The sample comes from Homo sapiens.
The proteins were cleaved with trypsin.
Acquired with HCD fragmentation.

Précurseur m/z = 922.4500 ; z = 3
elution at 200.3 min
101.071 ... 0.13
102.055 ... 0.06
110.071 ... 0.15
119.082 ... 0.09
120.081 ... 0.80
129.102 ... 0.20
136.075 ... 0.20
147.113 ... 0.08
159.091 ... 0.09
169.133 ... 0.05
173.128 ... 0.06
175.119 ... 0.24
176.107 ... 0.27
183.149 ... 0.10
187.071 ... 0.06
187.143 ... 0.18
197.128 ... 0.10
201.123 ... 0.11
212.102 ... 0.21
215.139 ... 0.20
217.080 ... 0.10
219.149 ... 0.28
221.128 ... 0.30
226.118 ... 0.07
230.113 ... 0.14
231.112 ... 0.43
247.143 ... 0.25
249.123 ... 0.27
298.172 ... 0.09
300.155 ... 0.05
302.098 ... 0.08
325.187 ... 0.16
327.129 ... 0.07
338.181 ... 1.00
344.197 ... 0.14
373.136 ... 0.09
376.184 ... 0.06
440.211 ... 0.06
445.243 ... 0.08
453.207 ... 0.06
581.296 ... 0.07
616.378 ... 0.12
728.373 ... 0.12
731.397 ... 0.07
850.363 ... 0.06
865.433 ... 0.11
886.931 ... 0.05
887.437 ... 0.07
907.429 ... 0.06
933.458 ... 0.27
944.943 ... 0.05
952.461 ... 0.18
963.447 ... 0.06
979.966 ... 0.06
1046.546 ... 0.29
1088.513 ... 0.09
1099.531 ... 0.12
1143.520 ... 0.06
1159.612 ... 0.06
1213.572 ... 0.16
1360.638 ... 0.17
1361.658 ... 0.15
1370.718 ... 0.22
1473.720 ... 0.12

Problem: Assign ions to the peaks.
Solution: Q immonium (101.07); E immonium (102.06); H immonium (110.07); F immonium (120.08); Y immonium (136.08); y1 (175.12); AD internal (187.07); TL-CO internal (187.14); TL-H2O internal (197.13); TQ-H2O internal (212.10); TL internal (215.14); SE internal (217.08); a2 (221.13); TQ internal (230.11); b2-H2O (231.11); b2 (249.12); ADI internal (300.16); DAD internal (302.10); y2 (338.18); b3-H2O (344.20); ADAD internal (373.14); b4-H2O (445.24); y3 (453.21); y4 (581.30); y5 (728.37); y6 (865.43); y14²⁺ (886.93); y14²⁺ isotope (887.44); y7 (952.46); y16²⁺ (979.97); y8 (1099.53); y19-NH3²⁺ (1143.52); y9 (1213.57); y10 (1360.64); y11 (1473.72)

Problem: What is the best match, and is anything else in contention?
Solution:
* FTLTQSEADADILFNFSHFKDYR (confidence 0.99)

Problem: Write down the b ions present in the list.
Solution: b2.

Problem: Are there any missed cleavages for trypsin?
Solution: 1, on the C-terminal side of K20.

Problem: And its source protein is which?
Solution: Tubulin--tyrosine ligase-like protein 12 (TTLL12, Q14166), residues 323 to 345.